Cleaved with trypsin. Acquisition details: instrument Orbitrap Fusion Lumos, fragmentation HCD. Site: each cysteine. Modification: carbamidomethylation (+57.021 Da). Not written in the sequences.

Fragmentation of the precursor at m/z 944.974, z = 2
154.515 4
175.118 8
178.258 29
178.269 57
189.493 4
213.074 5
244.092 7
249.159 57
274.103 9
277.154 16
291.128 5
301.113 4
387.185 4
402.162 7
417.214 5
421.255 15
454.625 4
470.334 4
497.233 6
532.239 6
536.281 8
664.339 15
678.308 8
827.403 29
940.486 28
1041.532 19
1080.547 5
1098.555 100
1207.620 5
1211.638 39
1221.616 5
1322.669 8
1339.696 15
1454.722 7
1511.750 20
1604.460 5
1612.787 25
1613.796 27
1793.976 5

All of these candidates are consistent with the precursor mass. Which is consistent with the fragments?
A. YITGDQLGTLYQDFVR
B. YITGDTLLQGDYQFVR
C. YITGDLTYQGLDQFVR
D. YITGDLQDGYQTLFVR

(A)

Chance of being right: 0.99
What each peak is: y1 at 175.118; y3 at 421.255; y4 at 536.281; y5 at 664.339; y6 at 827.403; y7 at 940.486; y8 at 1041.532; y9 at 1098.555; y10 at 1211.638; y11 at 1339.696; y12 at 1454.722; y13 at 1511.750; y14 at 1612.787; b2 at 277.154; b6 at 678.308; y9-H2O at 1080.547; y11-NH3 at 1322.669; b4-H2O at 417.214; b5-H2O at 532.239; a2 at 249.159; int. DQ at 244.092; int. TGD at 274.103; int. GDQ at 301.113; int. ITGD at 387.185; int. TGDQ at 402.162; y14 iso1 at 1613.796